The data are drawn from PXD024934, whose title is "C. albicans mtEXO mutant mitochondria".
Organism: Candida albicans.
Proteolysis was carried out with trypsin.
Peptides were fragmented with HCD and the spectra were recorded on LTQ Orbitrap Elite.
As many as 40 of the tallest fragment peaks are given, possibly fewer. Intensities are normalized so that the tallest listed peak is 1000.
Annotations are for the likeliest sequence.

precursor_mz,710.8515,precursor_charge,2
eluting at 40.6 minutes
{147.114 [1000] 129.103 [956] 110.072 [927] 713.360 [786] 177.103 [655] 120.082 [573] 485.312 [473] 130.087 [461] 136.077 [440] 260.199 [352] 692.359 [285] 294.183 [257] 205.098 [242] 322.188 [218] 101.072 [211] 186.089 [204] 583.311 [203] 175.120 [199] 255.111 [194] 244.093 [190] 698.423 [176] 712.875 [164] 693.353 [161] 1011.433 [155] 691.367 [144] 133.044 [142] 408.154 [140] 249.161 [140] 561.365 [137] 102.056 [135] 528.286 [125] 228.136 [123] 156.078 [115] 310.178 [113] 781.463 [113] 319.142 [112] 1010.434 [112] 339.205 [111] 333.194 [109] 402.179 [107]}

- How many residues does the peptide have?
  Length: 12 residues.

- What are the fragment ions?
  147.114 y1, 260.199 y2, 561.365 y5, 698.423 y6, 205.098 b2, 319.142 b3, 129.103 y1-H2O, 130.087 y1-NH3, 781.463 y7-CH4SO, 177.103 a2, 244.093 int(NE), 101.072 imm Q, 102.056 imm E, 110.072 imm H, 120.082 imm F

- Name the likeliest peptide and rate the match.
  GFNEQM[+15.9949]HSTLLK [0.99]

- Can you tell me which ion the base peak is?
  m/z 147.114 = y1; the last residue (K), charge 1+.

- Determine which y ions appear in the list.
  y1, y2, y5 and y6.